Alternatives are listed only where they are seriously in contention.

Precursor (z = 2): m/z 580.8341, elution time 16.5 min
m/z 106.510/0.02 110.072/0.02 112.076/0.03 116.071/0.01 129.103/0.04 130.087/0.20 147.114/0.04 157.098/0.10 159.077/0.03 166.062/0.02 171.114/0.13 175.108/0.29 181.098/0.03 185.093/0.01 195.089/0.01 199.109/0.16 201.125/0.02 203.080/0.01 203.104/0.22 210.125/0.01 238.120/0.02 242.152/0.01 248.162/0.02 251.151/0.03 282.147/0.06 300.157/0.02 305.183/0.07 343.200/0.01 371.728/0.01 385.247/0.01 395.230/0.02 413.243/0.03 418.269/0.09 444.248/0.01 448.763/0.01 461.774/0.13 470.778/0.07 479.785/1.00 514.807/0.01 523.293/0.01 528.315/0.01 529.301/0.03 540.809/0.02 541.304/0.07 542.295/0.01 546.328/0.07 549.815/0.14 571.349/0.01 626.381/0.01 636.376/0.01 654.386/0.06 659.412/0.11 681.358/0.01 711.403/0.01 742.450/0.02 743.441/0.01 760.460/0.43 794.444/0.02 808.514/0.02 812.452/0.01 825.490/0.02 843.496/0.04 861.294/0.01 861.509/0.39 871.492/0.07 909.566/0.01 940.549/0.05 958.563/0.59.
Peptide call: TTPTTLQIGTK (0.99)
Elemental formula: C50H89N13O18
Backbone bonds with an ion: 9 of 10
Protein match: Heterodisulfide reductase subunit E (C3Y92_17690, A0A4P6HNY6)
Residues: 188-198
Fragment matches: y1-H2O (129.103), y1-NH3 (130.087), y1 (147.114), internal GT (159.077), internal IG (171.114), a2 (175.108), internal TP-H2O (181.098), b2-H2O (185.093), internal TP (199.109), b2 (203.104), internal LQ (242.152), y2 (248.162), b3-H2O (282.147), b3 (300.157), y3 (305.183), internal TLQ (343.200), y7-H2O^2 (371.728), internal PTTL (413.243), y4 (418.269), internal TTLQ (444.248), y9-H2O^2 (470.778), y9^2 (479.785), y5-H2O (528.315), y5-NH3 (529.301), internal PTTLQ (541.304), y5 (546.328), internal PTTLQI (654.386), y6 (659.412), y7-H2O (742.450), y7-NH3 (743.441), y7 (760.460), y8-H2O (843.496), y8 (861.509), y9-H2O (940.549), y9 (958.563)

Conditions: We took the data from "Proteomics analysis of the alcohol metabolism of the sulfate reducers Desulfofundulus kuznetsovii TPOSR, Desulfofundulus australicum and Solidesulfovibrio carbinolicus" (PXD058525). Conditions of this sample: material: cells; genotype: wild type; treatment: electron donor: ethanol; dose: 20 mM; medium: sulfate basal medium with cobalt and vitamin B12; time: mid-exponential phase. Enzymatic digestion was performed using trypsin. The instrument was Orbitrap Exploris 480, and the fragmentation method was HCD.